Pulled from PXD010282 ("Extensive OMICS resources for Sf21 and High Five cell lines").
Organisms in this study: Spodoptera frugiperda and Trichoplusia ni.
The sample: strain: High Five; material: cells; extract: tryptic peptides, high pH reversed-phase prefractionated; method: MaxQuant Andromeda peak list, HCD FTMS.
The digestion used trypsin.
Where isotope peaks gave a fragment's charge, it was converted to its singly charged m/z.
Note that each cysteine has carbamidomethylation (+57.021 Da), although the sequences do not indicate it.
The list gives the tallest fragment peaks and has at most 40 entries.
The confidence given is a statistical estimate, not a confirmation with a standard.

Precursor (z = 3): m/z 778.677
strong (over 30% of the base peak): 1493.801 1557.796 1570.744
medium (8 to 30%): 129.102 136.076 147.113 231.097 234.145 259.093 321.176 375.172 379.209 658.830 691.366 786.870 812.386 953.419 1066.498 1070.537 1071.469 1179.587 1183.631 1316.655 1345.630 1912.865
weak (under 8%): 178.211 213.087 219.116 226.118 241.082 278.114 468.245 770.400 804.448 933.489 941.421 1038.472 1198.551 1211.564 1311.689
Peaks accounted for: {"147.113": "y1", "234.145": "y2", "321.176": "y3", "468.245": "y4", "812.386": "y7", "941.421": "y8", "1198.551": "y10", "1345.630": "y11", "1570.744": "y13", "1912.865": "y16", "1038.472": "y17++", "259.093": "b2", "129.102": "y1-H2O", "241.082": "b2-H2O", "231.097": "a2", "136.076": "Imm-Y"}
Peptide matches: {"EEYNNNPQFKEETNEFSSK": "99%"}
Modified residues: none; Monoisotopic mass: 2333.0084 Da; From protein: Uncharacterized protein LOC113505954 (LOC113505954, A0A7E5WWU7); Observed mass: 2333.009 Da